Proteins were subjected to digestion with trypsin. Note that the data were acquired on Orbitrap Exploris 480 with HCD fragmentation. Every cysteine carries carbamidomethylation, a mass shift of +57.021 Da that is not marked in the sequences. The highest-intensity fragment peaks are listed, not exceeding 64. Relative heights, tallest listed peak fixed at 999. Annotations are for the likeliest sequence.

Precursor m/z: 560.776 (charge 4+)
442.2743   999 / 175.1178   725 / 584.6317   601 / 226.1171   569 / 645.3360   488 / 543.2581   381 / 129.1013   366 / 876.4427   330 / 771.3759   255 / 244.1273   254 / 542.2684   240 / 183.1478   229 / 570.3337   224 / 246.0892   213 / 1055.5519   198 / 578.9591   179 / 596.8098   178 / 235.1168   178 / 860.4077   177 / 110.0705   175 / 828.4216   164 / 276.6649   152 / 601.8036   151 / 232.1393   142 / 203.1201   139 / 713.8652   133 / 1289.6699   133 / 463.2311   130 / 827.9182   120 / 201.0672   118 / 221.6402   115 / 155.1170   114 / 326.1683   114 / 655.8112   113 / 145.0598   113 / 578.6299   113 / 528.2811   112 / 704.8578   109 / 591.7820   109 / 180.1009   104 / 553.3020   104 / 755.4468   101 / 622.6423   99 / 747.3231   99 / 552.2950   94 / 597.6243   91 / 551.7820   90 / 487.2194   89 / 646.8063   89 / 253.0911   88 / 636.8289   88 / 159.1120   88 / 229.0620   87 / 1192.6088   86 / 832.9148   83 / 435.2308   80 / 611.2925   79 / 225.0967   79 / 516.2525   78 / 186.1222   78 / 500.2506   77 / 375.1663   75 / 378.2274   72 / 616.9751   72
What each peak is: y4 (442.2743), y1 (175.1178), y17^3 (584.6317), b3-H2O (226.1171), y13^2 (645.3360), y17^2 (876.4427), y15^2 (771.3759), b3 (244.1273), y5 (570.3337), int(MN) (246.0892), y11 (1055.5519), y12^2 (596.8098), int(HP) (235.1168), Imm-H (110.0705), y16^2 isotope (828.4216), y2 (232.1393), y14^2 (713.8652), y13 (1289.6699), y16^2 (827.9182), y4^2 (221.6402), int(PID) (326.1683), b2 (145.0598), y11^2 (528.2811), y14-H2O^2 (704.8578), y5-NH3 (553.3020), y7 (755.4468), y18^3 (622.6423), int(DH) (253.0911), y13-NH3^2 (636.8289), y12 (1192.6088), int(DH-CO) (225.0967), int(GK) (186.1222), b4 (375.1663), y7^2 (378.2274)
Best hit: GSVMNPIDHPHGGGEGKQPIGR
Match confidence: secure
Elemental formula: C94H150N32O30S
Theoretical neutral mass: 2239.0916 Da
Matched intensity: 65%
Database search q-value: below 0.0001
Neutral mass: 2239.075 Da